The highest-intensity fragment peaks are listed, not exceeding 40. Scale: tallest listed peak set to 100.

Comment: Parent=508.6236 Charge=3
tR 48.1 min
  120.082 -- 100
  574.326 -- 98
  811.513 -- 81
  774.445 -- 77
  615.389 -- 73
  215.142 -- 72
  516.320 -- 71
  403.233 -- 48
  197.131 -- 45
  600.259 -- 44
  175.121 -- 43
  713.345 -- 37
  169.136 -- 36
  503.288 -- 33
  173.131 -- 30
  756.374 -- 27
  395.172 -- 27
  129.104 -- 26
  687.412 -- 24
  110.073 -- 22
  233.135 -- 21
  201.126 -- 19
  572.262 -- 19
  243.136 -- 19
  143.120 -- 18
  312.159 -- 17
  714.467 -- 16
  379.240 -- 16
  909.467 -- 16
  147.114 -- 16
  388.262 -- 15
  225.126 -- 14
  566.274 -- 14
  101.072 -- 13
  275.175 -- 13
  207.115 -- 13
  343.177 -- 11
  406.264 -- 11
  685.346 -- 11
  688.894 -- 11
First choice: FSNNHIPVVLIDR, probability 99%
Formula: C69H110N20O19
Calculated mass: 1522.8256 Da
Intensity explained: 52%
Precursor neutral mass: 1522.849 Da
Peak labels:
immonium F: 120.082
y7: 811.513
y5: 615.389
y4: 516.320
y3: 403.233
internal-PV: 197.131
b5: 600.259
y1: 175.121
b6: 713.345
internal-PV-CO: 169.136
immonium H: 110.073
a5: 572.262
b8: 909.467
a2: 207.115
y7(2+): 406.264
a6: 685.346
y12(2+): 688.894
Probable second peptide in the scan: ELSLADLQK (2+), giving y1 147.114, b2 243.136, y2 275.175, y3 388.262, y4 503.288, y5 574.326, y6 687.412, y7 774.445

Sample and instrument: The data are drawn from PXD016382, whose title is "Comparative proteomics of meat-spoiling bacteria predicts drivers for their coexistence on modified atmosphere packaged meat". Experimental condition: material: bacterial cells; medium: meat simulation medium; time: exponential growth phase. Proteolysis was carried out with trypsin. The mass spectrometer used was Q Exactive HF-X, with HCD as the fragmentation method.